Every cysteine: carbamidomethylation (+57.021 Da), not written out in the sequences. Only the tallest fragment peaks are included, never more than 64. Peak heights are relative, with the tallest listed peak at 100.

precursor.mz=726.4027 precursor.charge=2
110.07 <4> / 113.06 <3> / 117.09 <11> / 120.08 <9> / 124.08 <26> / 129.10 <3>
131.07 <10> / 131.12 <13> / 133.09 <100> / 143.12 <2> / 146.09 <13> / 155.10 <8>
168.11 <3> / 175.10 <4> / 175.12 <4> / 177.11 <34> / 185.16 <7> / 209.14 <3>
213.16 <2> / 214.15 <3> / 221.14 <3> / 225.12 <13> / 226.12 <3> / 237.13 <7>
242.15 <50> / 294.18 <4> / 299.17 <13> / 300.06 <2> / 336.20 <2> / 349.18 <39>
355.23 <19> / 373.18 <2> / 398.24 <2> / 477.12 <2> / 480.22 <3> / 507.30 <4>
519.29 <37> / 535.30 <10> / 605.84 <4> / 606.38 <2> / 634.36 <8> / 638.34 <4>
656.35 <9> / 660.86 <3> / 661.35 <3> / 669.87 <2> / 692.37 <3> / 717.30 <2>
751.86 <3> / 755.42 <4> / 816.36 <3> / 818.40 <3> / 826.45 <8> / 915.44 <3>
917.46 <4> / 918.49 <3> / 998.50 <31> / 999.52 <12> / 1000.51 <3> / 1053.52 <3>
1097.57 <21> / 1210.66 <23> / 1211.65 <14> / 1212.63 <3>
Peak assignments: y2 +FK 294.18, y4 +PQ 519.29, y5 +H 656.35, y6 +V 755.42, y7 +A 826.45, y9 +GD 998.50, y10 +V 1097.57, y11 +L 1210.66, y11^2+ 605.84, y12^2+ +Q 669.87, b2 +LQ 242.15, b3 +L 355.23, y1-H2O 129.10, y12-H2O^2+ 660.86, y12-NH3^2+ 661.35, b2-NH3 225.12, a2 214.15, internal PQF 373.18, internal QLVG 398.24, imm(H) 110.07, imm(F) 120.08
Interpretation: LQLVGDAVHPQFK
Reliability: very strong
Precursor mass error: -1.7 ppm
Bond coverage: 9 of 12
Protein match: Isochorismatase domain-containing protein 2 (ISOC2, Q96AB3)
Position in protein: 166-178
Order not fixed by the main ion series: G5-D6, P10-Q11, F12-K13

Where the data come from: The sample is from Homo sapiens. For these spectra the fragmentation method was HCD.